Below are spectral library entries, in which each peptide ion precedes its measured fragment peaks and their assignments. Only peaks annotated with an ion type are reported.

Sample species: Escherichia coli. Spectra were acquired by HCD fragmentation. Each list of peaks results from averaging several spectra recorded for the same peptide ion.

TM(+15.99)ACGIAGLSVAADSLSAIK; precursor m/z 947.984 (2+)
1061.590 : 100.0 y11
1231.697 : 71.9 y13
875.490 : 56.4 y9
1302.732 : 38.3 y14
974.563 : 30.5 y10
804.460 : 24.6 y8
359.141 : 23.1 b4-64
618.388 : 22.0 y6
1174.677 : 21.0 y12
418.270 : 18.8 y4
416.162 : 14.3 b5-64
733.417 : 13.9 y7
147.114 : 13.6 y1
299.174 : 11.7 internal GIAG
600.285 : 9.6 b7-64
805.453 : 7.8 y8 M+1
260.198 : 7.5 y2
Estimated confidence: 0.99

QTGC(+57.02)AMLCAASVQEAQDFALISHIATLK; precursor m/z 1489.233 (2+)
769.459 : 100.0 y7
1784.955 : 83.3 y16
1971.064 : 73.9 y18
1767.929 : 69.3 y16-17
1527.853 : 67.8 y14
1656.898 : 59.1 y15
1213.735 : 49.4 y11
882.543 : 42.9 y8
1328.759 : 40.6 y12
432.282 : 40.3 y4
1884.016 : 38.1 y17
2042.099 : 37.9 y19
995.629 : 37.8 y9
1456.816 : 36.2 y13
682.422 : 33.3 y6
1066.669 : 27.6 y10
545.368 : 23.3 y5
2113.131 : 22.6 y20
1766.939 : 20.2 y16-18
361.244 : 20.1 y3
1439.796 : 20.0 y13-17
751.438 : 18.4 y7-18
1638.871 : 16.2 y15-18
1954.014 : 13.9 y18-17
Estimated confidence: 0.99

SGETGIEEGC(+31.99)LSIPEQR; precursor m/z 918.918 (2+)
529.273 : 100.0 y4
729.390 : 18.8 y6
303.178 : 15.6 y2
642.357 : 10.4 y5
842.477 : 9.2 y7
432.171 : 8.6 b5
175.119 : 8.1 y1
517.263 : 7.1 a6
1034.488 : 7.0 y9
414.161 : 6.9 b5-18
512.244 : 6.6 y4-17
545.257 : 6.1 b6
274.103 : 6.1 b3
527.245 : 5.9 b6-18
730.383 : 4.7 y6 M+1
656.288 : 4.4 b7-18
803.336 : 3.6 b8
674.297 : 3.2 b7
375.152 : 3.1 b4
145.061 : 2.5 b2
785.326 : 2.4 b8-18
1035.476 : 2.1 y9 M+1
272.160 : 1.8 internal TGI
Estimated confidence: 0.99